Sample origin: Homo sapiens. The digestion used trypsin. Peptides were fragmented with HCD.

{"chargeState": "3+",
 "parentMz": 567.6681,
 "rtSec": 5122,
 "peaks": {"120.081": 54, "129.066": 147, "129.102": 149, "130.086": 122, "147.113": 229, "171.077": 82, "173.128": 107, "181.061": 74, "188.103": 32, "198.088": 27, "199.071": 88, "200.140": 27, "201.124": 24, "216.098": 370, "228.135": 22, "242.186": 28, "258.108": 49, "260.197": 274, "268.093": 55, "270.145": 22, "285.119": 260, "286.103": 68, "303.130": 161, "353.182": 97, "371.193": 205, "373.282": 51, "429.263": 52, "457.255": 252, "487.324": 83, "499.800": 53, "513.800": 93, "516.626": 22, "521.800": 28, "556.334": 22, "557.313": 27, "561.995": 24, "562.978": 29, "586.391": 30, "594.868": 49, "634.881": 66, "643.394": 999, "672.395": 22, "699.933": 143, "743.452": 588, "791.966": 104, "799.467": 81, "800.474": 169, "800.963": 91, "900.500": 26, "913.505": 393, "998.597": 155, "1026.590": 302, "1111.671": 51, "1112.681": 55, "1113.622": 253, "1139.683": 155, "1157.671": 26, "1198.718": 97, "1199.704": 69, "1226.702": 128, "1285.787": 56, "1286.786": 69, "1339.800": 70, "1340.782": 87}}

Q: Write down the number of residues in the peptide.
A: It contains 14 residues.

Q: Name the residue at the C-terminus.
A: Residue: lysine (K).

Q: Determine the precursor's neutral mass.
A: The m/z less the proton mass (1.00728), all multiplied by 3, is 1699.982 Da.

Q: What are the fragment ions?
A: y1 147.113, y2 260.197, y3 373.282, y4 487.324, y5 586.391, y9++ 594.868, y10 1285.787, y10++ 643.394, y11++ 699.933, y12++ 743.452, y13++ 800.474, b2 216.098, b3 303.130, y1-H2O 129.102, y1-NH3 130.086, y2-H2O 242.186, y10-NH3++ 634.881, y13-NH3++ 791.966, b2-H2O 198.088, b2-NH3 199.071, b3-H2O 285.119, b3-NH3 286.103, a2 188.103, parent-NH3+++ 561.995, internal-SL-CO 173.128, internal-NI-CO 200.140, internal-SL 201.124, internal-NI 228.135, internal-PLRFWV 799.467, F immonium 120.081, y10 iso1 1286.786

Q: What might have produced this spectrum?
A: TNSLPLRFWVNILK
ID confidence: 0.99
Competing matches: none close

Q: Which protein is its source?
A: Plexin-B2 (PLXNB2, O15031), residues 1681 to 1694 (shared; other genes: 2).